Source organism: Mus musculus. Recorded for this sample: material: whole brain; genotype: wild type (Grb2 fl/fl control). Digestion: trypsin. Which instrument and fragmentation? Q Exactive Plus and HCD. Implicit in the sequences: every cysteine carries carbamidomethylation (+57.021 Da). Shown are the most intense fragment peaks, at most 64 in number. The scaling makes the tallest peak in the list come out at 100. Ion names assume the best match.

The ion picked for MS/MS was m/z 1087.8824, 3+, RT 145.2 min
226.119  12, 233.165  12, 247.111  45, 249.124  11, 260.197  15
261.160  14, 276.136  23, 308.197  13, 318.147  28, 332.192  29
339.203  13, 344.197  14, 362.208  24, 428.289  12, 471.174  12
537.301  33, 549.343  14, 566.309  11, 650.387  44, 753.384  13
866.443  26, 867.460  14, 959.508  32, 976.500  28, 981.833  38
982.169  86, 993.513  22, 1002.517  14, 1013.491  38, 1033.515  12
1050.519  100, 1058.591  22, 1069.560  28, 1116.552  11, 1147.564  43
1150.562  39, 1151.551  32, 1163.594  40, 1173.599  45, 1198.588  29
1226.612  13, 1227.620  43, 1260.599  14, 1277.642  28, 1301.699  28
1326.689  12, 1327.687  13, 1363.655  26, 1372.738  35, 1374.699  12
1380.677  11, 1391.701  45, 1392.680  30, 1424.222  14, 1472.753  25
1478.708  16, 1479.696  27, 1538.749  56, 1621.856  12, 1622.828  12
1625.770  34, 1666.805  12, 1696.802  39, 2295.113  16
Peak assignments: y3 +GQK 332.192; y8 1013.491; y9 +H 1150.562; y11 +NV 1363.655; y12 +D 1478.708; y13 +F 1625.770; y14 +A 1696.802; y20^2 1147.564; y26^3 981.833; b2 +VM(ox) 247.111; b3 +A 318.147; b7 753.384; b25-H2O^2 1391.701; internal PPL 308.197; internal PLQ 339.203; internal PPLQIT 650.387; y26^3 isotope 982.169
Proposed peptide: VM(ox)APPLQITPQTATVAFDNVHFEYIEGQK at M+1 (leaning) or VM(ox)APPLQ(deam)ITPQTATVAFDNVHFEYIEGQK (doubtful)
Protein's organism: Mus musculus